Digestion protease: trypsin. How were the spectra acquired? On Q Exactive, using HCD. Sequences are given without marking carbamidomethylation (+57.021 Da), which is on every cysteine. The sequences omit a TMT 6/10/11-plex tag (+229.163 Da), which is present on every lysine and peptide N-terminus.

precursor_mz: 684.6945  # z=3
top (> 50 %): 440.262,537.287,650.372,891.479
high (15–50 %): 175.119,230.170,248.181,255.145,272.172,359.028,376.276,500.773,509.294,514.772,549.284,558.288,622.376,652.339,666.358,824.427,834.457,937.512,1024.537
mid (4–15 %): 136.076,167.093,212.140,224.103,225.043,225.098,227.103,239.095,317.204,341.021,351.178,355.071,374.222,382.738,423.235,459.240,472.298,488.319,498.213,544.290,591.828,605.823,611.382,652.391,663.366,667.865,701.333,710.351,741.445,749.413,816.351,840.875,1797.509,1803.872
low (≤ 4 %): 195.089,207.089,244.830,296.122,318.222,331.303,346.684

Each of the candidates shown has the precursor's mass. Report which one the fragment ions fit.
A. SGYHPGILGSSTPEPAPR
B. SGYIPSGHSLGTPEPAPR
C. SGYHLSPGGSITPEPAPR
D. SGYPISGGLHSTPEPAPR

Candidate B, SGYIPSGHSLGTPEPAPR. Matched b and y ions stand at 7 for A, 15 for B, 9 for C and 9 for D.

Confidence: confident, 99%
Ions assigned: b4+ (650.372); b3+ (537.287); y4+ (440.262); b7+ (891.479); y10+ (1024.537); intact tag (230.170); y8+ (824.427); y9+ (937.512); y6+ (666.358); y2-NH3+ (255.145); b9-H2O++ (549.284); b8++ (514.772); b9++ (558.288); y1+ (175.119); a4+ (622.376); b6+ (834.457); a3+ (509.294); y2+ (272.172); int. GH-CO (167.093); imm(Y) (136.076); b2+ (374.222); y4-NH3+ (423.235); int. HS (225.098); int. PE (227.103); b1+ (317.204); b10-H2O++ (605.823); int. HS-H2O (207.089); int. GH (195.089)